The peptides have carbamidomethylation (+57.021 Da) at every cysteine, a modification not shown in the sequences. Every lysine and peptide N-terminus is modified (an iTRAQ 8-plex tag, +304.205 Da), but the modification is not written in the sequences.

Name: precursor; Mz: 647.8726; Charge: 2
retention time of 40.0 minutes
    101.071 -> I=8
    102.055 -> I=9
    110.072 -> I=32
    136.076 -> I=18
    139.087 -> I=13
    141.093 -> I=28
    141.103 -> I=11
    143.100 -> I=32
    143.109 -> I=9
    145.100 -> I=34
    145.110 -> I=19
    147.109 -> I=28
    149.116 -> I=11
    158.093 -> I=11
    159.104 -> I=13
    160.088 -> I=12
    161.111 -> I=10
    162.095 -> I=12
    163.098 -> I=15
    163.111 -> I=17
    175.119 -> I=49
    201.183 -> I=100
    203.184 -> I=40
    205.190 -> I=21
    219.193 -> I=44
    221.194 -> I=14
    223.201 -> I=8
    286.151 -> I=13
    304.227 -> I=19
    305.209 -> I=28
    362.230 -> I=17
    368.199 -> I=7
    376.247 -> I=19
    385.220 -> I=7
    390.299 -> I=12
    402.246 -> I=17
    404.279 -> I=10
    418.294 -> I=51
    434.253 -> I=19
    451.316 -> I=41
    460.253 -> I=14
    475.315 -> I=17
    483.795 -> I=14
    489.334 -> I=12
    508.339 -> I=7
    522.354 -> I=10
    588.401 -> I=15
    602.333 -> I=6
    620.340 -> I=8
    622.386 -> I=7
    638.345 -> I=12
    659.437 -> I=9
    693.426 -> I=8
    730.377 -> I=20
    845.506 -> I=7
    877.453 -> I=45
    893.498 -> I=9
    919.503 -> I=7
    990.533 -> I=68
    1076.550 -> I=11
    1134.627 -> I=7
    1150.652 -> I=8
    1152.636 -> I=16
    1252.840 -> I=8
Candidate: LFGAAEVQR
Confidence: firm
Modified residues: only the fixed ones
Theoretical neutral mass: 1293.7348 Da
Explained intensity: 22%
Backbone bonds with an ion: 6 of 8
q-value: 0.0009
Species: Homo sapiens
Measured neutral mass: 1293.731 Da
Order not fixed by the main ion series: A5-E6, V7-Q8
Peaks accounted for:
418.29  b1
175.12  y1
877.45  y8
730.38  y7
402.25  y3
286.15  y2-NH3
390.30  a1
158.09  y1-NH3
102.06  E immonium
893.50  b6
101.07  Q immonium
693.43  b4
622.39  b3
385.22  y3-NH3
602.33  y5

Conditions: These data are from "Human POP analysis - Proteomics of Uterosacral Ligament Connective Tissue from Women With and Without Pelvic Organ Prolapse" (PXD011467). organism=Homo sapiens. Conditions of this sample: material: uterosacral ligament connective tissue. Enzymatic digestion was performed using trypsin. The mass spectrometer used for acquisition was Q Exactive.